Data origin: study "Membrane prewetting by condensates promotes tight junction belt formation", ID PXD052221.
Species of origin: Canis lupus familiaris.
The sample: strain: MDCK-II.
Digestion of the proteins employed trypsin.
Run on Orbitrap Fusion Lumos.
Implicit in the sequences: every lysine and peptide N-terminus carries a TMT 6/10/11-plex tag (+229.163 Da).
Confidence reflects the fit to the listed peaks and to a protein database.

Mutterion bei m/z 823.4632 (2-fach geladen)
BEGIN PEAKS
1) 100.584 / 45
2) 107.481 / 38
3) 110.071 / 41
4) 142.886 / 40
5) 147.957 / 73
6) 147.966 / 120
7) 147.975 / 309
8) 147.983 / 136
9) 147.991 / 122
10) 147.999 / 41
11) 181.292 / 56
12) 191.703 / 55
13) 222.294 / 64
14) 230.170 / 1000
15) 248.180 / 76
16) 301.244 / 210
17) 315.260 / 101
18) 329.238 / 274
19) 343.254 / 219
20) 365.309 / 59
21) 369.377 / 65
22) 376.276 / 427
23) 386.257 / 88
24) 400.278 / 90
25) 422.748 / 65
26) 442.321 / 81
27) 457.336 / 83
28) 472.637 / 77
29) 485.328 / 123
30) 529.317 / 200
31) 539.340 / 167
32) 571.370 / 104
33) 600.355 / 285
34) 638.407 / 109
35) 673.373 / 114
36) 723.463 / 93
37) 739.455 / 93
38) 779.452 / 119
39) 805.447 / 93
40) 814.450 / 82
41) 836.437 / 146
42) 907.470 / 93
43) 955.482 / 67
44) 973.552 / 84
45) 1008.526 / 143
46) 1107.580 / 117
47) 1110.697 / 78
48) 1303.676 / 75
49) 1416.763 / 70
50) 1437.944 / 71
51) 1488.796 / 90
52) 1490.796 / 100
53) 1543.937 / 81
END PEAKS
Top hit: LGEGSYATVYK, secure
Cleavages seen: 9 of 10 | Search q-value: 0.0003 | Measured neutral mass: 1644.912 Da
Annotation: 230.170: intact tag, 315.260: a1, 343.254: b1, 376.276: y1, 400.278: b2, 529.317: b3, 539.340: y2, 638.407: y3, 673.373: b5, 739.455: y4, 814.450: precursor-H2O²⁺, 836.437: b6, 907.470: b7, 973.552: y6, 1008.526: b8, 1107.580: b9, 1303.676: y10